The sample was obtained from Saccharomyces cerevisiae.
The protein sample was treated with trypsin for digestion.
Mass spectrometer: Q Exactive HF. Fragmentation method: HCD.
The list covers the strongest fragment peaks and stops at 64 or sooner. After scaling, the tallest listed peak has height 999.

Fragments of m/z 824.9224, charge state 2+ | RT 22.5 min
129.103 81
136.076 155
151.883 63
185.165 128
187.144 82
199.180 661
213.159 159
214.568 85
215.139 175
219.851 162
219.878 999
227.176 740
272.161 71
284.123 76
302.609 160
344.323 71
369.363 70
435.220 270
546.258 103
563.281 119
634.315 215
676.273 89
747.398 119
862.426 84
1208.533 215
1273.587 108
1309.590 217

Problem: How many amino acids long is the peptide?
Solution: Length: 17 residues.

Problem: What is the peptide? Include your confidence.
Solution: LLITGSSDDLAQGSSGK
Est. probability: 0.99

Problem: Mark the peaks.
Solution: 435.220 -> y5, 563.281 -> y6, 634.315 -> y7, 747.398 -> y8, 862.426 -> y9, 1208.533 -> y13, 1309.590 -> y14, 227.176 -> b2, 129.103 -> y1-H2O, 546.258 -> y6-NH3, 199.180 -> a2, 187.144 -> internal IT-CO, 215.139 -> internal IT, 272.161 -> internal ITG

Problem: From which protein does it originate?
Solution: F-box protein MET30 (MET30, P39014), residues 42 to 58.

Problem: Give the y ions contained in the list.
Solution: y5, y6, y7, y8, y9, y13 and y14.

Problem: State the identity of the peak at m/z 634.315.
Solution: The signal at m/z 634.315 is annotated y7: the last 7 residues (AQGSSGK), charge 1+.